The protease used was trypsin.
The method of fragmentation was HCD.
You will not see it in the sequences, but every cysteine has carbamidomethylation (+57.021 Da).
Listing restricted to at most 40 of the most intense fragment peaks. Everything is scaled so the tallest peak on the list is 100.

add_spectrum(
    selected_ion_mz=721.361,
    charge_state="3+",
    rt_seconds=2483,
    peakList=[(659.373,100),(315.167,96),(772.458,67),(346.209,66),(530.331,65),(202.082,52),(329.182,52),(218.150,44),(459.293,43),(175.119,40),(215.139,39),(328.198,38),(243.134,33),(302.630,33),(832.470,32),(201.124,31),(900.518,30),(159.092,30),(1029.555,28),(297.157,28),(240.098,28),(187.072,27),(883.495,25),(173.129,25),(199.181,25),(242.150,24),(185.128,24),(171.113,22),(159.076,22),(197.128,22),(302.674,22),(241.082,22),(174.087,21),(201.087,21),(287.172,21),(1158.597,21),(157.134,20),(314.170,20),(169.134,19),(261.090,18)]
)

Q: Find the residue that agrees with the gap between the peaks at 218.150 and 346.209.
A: gap=128.059; residue=glutamine (Q); residue mass=128.059

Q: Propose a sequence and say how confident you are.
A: NSLMEGTGTLEEQLEAIQAK (prob. 99%)

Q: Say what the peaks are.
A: int AI-CO 157.13 | int GT 159.08 | a2 174.09 | int AI 185.13 | int EG 187.07 | int TL-H2O 197.13 | int EA 201.09 | y2-NH3 201.12 | b2 202.08 | int TL 215.14 | y2 218.15 | int QL 242.15 | int LE 243.13 | int ME 261.09 | a3 287.17 | b3-H2O 297.16 | int LEA 314.17 | b3 315.17 | y3-H2O 328.20 | y3-NH3 329.18 | y3 346.21 | y4 459.29 | y5 530.33 | y6 659.37 | y7 772.46 | y8-NH3 883.50 | y8 900.52 | y9 1029.56 | y10 1158.60

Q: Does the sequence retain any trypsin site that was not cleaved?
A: Missed cleavages: none.

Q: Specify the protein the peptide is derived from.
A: Spectrin alpha actinin (EmuJ_000151600, A0A087VZH0), residues 2189 to 2208.

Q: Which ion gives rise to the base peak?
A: m/z 659.373: y6, the last 6 residues (EAIQAK), charge 1+.